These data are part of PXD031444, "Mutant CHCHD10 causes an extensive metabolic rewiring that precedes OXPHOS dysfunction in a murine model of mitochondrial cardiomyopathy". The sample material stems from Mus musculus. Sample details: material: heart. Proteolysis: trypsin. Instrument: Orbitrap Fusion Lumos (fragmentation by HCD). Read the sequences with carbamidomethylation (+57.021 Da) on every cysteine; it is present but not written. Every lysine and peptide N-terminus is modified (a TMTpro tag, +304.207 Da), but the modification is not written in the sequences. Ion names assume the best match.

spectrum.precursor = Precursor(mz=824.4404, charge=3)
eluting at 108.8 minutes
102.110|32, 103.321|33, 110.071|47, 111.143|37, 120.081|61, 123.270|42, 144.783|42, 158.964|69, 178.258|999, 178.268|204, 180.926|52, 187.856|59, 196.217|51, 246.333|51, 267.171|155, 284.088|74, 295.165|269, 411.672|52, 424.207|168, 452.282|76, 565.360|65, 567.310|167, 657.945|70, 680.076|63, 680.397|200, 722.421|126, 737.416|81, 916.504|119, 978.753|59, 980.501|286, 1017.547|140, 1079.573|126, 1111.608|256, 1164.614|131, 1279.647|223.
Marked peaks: 980.501 = b6; 1279.647 = y11; 680.397 = b3; 567.310 = b2; 1017.547 = y9; 1164.614 = y10; 722.421 = y6; 1079.573 = b7; 916.504 = y8; 737.416 = b4; 452.282 = b1; 120.081 = imm(F); 110.071 = imm(H)
Sequences that fit:
1. FDLGQDVIDFTGHSLALYR (highly likely)
PTMs: only the fixed ones
Theoretical neutral mass: 2470.2817 Da
Mass error: +7.1 ppm
Matched intensity: 38%
Backbone bonds with an ion: 11 of 18
From protein: Rab GDP dissociation inhibitor beta (Gdi2, Q61598)
Taxon: Mus musculus
Neutral mass: 2470.299 Da